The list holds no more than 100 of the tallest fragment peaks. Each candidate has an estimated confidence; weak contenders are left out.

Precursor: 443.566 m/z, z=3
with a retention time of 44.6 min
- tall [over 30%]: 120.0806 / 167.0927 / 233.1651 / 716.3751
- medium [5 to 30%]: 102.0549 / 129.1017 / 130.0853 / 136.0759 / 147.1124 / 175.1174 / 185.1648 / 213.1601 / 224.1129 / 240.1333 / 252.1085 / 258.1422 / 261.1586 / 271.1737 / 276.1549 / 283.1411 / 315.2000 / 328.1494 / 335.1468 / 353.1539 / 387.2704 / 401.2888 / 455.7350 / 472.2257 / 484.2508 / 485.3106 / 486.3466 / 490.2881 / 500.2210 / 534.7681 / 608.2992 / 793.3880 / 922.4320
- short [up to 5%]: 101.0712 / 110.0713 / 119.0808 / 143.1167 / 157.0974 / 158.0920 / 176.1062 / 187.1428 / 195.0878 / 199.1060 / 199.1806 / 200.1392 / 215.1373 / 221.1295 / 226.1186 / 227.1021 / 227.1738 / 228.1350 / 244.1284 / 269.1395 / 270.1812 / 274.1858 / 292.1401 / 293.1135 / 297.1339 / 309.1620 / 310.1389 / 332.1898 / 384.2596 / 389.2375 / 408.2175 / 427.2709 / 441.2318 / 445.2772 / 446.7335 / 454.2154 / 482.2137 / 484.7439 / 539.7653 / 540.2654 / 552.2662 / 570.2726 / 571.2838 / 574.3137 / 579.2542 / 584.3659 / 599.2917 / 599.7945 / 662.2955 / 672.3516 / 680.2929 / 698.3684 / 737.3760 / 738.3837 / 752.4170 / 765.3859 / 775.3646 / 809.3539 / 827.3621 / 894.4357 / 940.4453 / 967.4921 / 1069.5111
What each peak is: 147.1124 [y1 +K], 276.1549 [y2 +E], 389.2375 [y3 +L], 490.2881 [y4 +T], 716.3751 [y6 +PE], 455.7350 [y7++ +H[Carbamidomethyl]], 967.4921 [y8 +G], 484.2508 [y8++], 534.7681 [y9++ +T], 608.2992 [y10++ +F], 261.1586 [b2 +LF], 940.4453 [b8], 129.1017 [y1-H2O], 130.0853 [y1-NH3], 258.1422 [y2-H2O], 698.3684 [y6-H2O], 446.7335 [y7-H2O++], 599.2917 [y10-H2O++], 599.7945 [y10-NH3++], 922.4320 [b8-H2O], 233.1651 [a2], 187.1428 [TL-CO internal], 199.1060 [PE-CO internal], 215.1373 [TL internal], 224.1129 [GH[Carbamidomethyl]-CO internal], 227.1021 [PE internal], 252.1085 [GH[Carbamidomethyl] internal], 292.1401 [H[Carbamidomethyl]P internal], 310.1389 [PET-H2O internal], 328.1494 [PET internal], 335.1468 [TGH[Carbamidomethyl]-H2O internal], 353.1539 [TGH[Carbamidomethyl] internal], 441.2318 [PETL internal], 500.2210 [FTGH[Carbamidomethyl] internal], 570.2726 [PETLE internal], 102.0549 [Imm-E], 110.0713 [Imm-H], 120.0806 [Imm-F]
Possible identities:
#1 LFTGH[Carbamidomethyl]PETLEK, probability 0.90
Formula: C60H93N15O19 | Monoisotopic mass: 1327.6772 Da | Bond coverage: 9 of 10 | Protein's organism: Equus caballus | Measured neutral mass: 1327.676 Da | Stretches of unproven order: P6-E7

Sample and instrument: This one is from Saccharomyces cerevisiae. Conditions of this sample: strain: S288c (ATCC 204508); material: tryptic digest of whole cells with spiked-in protein digests; spike-in mixture: sample 1. Protease: trypsin. The peptide ions were fragmented by HCD; the mass spectrometer was Q Exactive.